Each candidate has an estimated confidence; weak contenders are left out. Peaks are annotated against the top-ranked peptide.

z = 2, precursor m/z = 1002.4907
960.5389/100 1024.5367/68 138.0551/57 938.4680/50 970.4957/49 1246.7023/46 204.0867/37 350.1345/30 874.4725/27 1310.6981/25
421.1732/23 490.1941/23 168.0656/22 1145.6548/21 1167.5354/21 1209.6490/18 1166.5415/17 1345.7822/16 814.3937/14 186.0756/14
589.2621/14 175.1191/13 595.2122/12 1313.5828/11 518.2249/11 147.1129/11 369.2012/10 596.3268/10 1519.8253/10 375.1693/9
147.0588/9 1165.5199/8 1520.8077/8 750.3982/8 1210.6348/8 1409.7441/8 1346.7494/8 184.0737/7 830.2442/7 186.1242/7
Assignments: 175.1191 = y1 +R, 369.2012 = y3 +HG, 596.3268 = y6 +GGI, 814.3937 = y8 +AM(+15.99), 1024.5367 = y10 +PI, 1209.6490 = y12 +GK, 1310.6981 = y13 +T, 350.1345 = b3 +DAY, 421.1732 = b4 +A, 595.2122 = b5 +C(+71.04), 750.3982 = y8-CH4SO, 960.5389 = y10-CH4SO, 1145.6548 = y12-CH4SO, 1246.7023 = y13-CH4SO, 1519.8253 = y15-CH4SO, 970.4957 = parent-CH4SO(2+), 375.1693 = int C(+71.04)VT
Best candidate: DAYAC(+71.04)VTGKPIAM(+15.99)GGIHGR
Confidence: 0.90
Runners-up: none found
Bonds covered: 10 of 18
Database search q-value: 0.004
Protein match: Glutamate dehydrogenase (M514_20725, A0A085NCA9)

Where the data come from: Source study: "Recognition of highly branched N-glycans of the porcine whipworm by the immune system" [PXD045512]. Taxonomy: Trichuris suis. Proteins were digested with trypsin. The instrument was Q Exactive.